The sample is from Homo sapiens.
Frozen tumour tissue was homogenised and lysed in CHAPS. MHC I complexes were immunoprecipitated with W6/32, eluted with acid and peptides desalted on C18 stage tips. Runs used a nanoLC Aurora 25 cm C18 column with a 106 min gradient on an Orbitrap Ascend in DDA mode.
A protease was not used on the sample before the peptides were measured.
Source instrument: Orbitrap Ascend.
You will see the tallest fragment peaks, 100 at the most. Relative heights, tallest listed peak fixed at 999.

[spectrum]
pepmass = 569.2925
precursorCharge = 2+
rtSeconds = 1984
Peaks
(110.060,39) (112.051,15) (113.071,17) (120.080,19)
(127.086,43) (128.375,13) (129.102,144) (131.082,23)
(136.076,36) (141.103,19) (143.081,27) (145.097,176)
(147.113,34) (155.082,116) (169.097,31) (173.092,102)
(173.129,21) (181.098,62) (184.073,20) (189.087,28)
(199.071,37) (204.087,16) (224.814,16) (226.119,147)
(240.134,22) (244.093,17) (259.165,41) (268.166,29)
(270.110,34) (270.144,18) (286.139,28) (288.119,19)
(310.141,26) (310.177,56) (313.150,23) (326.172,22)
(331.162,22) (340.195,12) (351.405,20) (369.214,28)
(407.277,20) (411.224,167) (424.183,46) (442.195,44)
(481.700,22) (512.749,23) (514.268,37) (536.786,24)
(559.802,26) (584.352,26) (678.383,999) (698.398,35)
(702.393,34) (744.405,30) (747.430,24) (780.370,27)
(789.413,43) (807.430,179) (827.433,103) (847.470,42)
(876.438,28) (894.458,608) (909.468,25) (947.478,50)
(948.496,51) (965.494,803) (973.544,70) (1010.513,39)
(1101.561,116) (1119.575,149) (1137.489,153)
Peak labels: y6 at 678.383, y9 at 965.494, y8 at 894.458, y7 at 807.430, a2 at 145.097, y3 at 411.224, b3-18 at 226.119, y1-18 at 129.102, b2-18 at 155.082, b2 at 173.092, y2 at 310.177, y9-18 at 947.478, b5-18 at 442.195, y7-18 at 789.413, imm. Y at 136.076, y1 at 147.113, internal-ASE-18 at 270.110, internal-PA at 169.097, internal-PAV at 268.166, internal-PAVT at 369.214, b4-18 at 313.150, b4 at 331.162, internal-ASE at 288.119, internal-PA-28 at 141.103
Ranking:
1) ATASEPAVTYK (secure, 99%)
Modifications: none
Share of listed intensity explained: 69%
Cleavages seen: 7 of 10
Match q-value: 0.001
Source protein: Zinc finger SWIM domain-containing protein 5 (ZSWIM5, Q9P217)
Protein positions: 210-220
Residues whose order the peaks leave open: A1-T2, P6-V8